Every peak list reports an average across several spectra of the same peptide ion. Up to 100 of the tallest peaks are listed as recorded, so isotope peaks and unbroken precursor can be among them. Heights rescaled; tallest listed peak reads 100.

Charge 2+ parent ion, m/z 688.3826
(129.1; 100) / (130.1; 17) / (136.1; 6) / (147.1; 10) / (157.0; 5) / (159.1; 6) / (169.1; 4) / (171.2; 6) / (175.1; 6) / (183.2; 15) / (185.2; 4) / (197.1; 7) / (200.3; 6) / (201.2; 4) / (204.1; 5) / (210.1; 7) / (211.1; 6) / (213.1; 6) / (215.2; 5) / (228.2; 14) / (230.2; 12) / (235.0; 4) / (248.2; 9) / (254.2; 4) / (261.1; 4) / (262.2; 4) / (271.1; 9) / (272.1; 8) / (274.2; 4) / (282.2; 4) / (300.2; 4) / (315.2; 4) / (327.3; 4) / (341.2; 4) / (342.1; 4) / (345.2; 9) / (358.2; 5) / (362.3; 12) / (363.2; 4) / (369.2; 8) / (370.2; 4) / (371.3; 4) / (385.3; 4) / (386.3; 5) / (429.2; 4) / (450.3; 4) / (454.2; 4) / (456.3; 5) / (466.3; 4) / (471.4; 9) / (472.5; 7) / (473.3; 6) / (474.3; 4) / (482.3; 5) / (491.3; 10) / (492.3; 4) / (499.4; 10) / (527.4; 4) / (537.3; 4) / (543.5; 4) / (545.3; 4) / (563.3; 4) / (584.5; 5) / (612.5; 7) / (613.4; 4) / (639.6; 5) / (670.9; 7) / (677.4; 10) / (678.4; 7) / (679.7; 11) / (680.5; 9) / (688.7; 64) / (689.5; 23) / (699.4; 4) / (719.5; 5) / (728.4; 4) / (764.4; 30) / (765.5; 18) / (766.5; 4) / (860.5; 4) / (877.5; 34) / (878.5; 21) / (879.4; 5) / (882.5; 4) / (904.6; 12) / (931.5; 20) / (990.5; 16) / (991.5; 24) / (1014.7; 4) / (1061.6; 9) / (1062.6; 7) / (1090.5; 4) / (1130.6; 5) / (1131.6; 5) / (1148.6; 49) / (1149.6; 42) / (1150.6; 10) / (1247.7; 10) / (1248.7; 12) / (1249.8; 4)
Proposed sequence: KVSAILSWENTK
Certainty: high, 99%
Lower-ranked matches: -
Modified residues: none; Theoretical neutral mass: 1374.7507 Da; Bonds covered: 11 of 11; Stretches of unproven order: none
Peak identities: y1-H2O = 129.1, y1 = 147.1, immonium W = 159.1, a2 = 200.3, b2-H2O = 210.1, b2 = 228.2, y2-H2O = 230.2, y2 = 248.2, b3 = 315.2, y3-NH3 = 345.2, a4 = 358.2, y3 = 362.3, y3 isotope = 363.2, b4-NH3 = 369.2, b4 = 386.3, a5 = 471.4, b5-NH3 = 482.3, y4 = 491.3, y4 isotope = 492.3, b5 = 499.4, a6 = 584.5, b6 = 612.5, y5 = 677.4, precursor-H2O++ = 679.7, b7 = 699.4, y6 = 764.4, y6 isotope = 765.5, y7-NH3 = 860.5, y7 = 877.5, y7 isotope = 878.5, y8 = 990.5, b9 = 1014.7, y9 = 1061.6, y9 isotope = 1062.6, y10-H2O = 1130.6, y10-NH3 = 1131.6, y10 = 1148.6, y10 isotope = 1149.6, y11 = 1247.7

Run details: Material from Zea mays was analysed. The peptide ions were fragmented by HCD. Low-resolution MS/MS; allow 0.5 m/z on fragment masses.